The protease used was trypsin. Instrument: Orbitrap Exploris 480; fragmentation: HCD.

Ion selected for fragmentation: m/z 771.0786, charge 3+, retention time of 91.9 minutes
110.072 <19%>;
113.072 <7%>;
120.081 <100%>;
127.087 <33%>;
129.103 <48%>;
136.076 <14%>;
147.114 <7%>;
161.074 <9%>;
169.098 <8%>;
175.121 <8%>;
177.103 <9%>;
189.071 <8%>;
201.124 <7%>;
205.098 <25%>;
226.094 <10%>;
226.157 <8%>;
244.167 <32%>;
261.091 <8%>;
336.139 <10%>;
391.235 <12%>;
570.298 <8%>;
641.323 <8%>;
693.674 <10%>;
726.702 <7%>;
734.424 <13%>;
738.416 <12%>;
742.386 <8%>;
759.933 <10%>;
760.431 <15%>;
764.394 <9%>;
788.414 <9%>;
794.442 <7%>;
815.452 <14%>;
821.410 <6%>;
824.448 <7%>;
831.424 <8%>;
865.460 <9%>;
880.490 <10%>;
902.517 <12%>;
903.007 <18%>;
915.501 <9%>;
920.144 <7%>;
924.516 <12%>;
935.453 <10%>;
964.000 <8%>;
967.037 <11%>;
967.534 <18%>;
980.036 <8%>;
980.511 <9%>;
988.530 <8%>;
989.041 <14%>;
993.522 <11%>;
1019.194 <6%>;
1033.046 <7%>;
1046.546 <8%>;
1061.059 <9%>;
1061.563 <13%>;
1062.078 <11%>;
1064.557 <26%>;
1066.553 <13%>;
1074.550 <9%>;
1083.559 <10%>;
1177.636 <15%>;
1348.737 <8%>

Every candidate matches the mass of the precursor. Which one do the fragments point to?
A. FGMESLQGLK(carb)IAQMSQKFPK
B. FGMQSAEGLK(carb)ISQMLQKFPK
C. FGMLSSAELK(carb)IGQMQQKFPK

FGMESLQGLK(carb)IAQMSQKFPK, labeled A. Matches (b and y ions) = 14 for A, 7 for B and 6 for C.

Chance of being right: 0.85
Fragment assignments: 120.081 F immonium | 129.103 y1-H2O+ | 147.114 y1+ | 161.074 int GM-CO | 177.103 a2+ | 189.071 int GM | 201.124 int SL | 205.098 b2+ | 226.157 y2-H2O+ | 244.167 y2+ | 261.091 int ME | 336.139 b3+ | 391.235 y3+ | 734.424 y6+ | 759.933 y13++ | 760.431 y13++ 13C | 815.452 y14-NH3++ | 865.460 y7+ | 880.490 y15++ | 915.501 y16-NH3++ | 980.036 y17-NH3++ | 988.530 y17++ | 993.522 y8+ | 1046.546 y9-H2O+ | 1064.557 y9+ | 1074.550 b19-NH3++ | 1177.636 y10+ | 1348.737 y11+